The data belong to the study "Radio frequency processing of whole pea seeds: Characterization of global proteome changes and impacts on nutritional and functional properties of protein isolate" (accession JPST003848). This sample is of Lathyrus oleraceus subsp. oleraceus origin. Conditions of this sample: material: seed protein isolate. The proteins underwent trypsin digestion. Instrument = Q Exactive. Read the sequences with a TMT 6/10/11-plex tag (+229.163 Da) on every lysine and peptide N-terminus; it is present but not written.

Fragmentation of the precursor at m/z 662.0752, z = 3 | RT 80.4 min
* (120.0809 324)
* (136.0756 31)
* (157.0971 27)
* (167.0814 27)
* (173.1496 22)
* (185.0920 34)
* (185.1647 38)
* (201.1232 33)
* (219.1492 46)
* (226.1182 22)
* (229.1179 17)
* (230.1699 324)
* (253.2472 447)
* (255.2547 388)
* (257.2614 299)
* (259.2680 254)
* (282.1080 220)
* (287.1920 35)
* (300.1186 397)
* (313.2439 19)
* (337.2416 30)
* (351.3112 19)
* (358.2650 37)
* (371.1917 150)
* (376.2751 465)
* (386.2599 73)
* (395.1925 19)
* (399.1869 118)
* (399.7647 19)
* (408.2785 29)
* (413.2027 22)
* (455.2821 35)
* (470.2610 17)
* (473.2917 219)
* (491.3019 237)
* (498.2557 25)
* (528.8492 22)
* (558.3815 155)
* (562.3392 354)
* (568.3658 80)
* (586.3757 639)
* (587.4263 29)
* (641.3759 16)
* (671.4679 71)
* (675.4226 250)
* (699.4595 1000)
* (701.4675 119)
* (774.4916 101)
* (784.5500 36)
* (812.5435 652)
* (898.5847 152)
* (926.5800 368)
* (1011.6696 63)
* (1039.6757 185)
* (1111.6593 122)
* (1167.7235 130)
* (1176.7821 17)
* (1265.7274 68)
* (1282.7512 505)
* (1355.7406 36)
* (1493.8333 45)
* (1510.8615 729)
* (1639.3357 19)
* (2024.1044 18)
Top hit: GVSLLLPSDVVIADK (confidence 99%)
Theoretical neutral mass: 1983.2022 Da
Mass error: +0.8 ppm
Share of listed intensity explained: 55%
Backbone bonds with an ion: 12 of 14
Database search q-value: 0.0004
Protein's organism: Pisum sativum
Observed mass: 1983.204 Da
Residues the ladder does not order: P7-D9
Explained peaks: 157.0971 int(PS-CO); 167.0814 int(PS-H2O); 185.0920 int(PS); 201.1232 int(SL); 230.1699 cleaved tag; 282.1080 int(PSD-H2O); 287.1920 b1+; 300.1186 int(PSD); 358.2650 a2+; 376.2751 y1+; 386.2599 b2+; 399.1869 int(PSDV); 413.2027 int(LPSD); 455.2821 b3-H2O+; 473.2917 b3+; 491.3019 y2+; 498.2557 int(PSDVV); 558.3815 a4+; 562.3392 y3+; 568.3658 b4-H2O+; 586.3757 b4+; 671.4679 a5+; 675.4226 y4+; 699.4595 b5+; 774.4916 y5+; 784.5500 a6+; 812.5435 b6+; 1111.6593 b9+